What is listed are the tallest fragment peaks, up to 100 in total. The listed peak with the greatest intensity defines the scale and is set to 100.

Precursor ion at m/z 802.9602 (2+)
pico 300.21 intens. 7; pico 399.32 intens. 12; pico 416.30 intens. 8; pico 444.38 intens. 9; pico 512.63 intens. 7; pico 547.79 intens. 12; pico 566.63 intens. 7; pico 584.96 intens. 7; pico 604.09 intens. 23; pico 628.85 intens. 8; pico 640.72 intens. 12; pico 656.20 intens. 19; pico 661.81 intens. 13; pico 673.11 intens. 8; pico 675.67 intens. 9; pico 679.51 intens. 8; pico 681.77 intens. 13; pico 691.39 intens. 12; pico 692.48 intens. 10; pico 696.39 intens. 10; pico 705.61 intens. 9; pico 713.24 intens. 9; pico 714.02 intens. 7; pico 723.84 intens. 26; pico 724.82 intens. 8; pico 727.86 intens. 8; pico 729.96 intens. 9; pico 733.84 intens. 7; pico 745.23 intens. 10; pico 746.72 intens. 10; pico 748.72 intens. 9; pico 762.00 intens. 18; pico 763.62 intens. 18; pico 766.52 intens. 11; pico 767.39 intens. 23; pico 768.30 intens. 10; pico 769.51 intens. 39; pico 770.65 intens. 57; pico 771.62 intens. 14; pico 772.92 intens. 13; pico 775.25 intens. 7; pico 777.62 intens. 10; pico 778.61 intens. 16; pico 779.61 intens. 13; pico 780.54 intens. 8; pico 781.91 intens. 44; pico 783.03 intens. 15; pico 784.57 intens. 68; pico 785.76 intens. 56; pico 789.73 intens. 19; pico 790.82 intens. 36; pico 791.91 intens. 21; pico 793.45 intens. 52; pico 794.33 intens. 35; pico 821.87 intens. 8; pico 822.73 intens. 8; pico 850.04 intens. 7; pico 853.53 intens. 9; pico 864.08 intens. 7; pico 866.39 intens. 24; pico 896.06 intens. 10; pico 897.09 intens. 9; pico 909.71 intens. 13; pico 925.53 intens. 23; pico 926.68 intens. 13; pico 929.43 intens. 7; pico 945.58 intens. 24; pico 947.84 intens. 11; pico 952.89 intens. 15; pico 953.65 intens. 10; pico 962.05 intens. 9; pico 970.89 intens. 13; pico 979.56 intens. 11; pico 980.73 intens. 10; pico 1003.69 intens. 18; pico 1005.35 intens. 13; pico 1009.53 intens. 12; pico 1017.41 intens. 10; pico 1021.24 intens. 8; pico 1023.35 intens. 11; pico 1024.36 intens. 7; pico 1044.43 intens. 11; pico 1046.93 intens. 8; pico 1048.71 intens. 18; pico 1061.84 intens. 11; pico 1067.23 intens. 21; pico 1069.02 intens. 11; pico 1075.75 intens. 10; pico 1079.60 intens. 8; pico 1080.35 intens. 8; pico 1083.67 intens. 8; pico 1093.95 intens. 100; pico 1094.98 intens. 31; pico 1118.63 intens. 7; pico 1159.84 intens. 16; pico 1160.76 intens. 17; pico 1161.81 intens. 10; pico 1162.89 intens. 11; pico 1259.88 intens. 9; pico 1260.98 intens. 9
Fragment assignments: b3 at 300.21, b4 at 399.32, y12(2+) at 604.09, b9 at 866.39, y11 at 1093.95, y11 M+1 at 1094.98
Proposed sequence: ADIVIPVGTVSGLHAR [90%]
Error: +0.8 ppm; Matched intensity: 12%; Cleavages seen: 4 of 15; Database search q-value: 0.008; Measured neutral mass: 1603.906 Da

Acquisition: The sample analysed here came from Selaginella moellendorffii. Sample details: run type: fraction series; material: green tissue; extract: native protein extract, size exclusion chromatography; fraction: SEC fraction 03. Enzyme: trypsin. MS used: Orbitrap Fusion Lumos. Low-resolution MS/MS; allow 0.5 m/z on fragment masses.